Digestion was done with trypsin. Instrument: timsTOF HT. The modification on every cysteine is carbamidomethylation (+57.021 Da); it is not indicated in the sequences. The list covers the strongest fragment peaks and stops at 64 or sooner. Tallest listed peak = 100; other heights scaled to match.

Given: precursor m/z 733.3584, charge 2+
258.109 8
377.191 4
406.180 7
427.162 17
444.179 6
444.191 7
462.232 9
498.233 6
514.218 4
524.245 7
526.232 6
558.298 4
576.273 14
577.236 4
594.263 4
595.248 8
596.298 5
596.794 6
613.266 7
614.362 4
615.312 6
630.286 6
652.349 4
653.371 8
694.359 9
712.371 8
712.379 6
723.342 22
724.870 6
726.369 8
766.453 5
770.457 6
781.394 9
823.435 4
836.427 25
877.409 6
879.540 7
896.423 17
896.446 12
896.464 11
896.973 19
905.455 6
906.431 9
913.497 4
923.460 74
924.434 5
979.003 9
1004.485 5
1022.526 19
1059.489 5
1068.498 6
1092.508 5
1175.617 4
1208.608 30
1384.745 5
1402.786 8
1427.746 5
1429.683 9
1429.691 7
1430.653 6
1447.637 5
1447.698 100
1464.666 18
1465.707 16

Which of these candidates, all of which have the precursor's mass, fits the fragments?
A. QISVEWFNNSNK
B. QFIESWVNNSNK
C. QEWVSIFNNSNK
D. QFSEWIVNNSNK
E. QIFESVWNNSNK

Candidate C: QEWVSIFNNSNK.

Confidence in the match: very high
Labelled peaks: b(2) = 258.109, b(3)-NH3 = 427.162, b(3) = 444.191, y(4) = 462.232, b(4)-NH3 = 526.232, y(5) = 576.273, y(10)-NH3^2+ = 596.298, b(5)-NH3 = 613.266, b(5) = 630.286, y(6) = 723.342, y(7) = 836.427, y(8)-H2O = 905.455, y(8)-NH3 = 906.431, y(8) = 923.460, b(8) = 1004.485, y(9) = 1022.526, y(10) = 1208.608, prec = 1465.707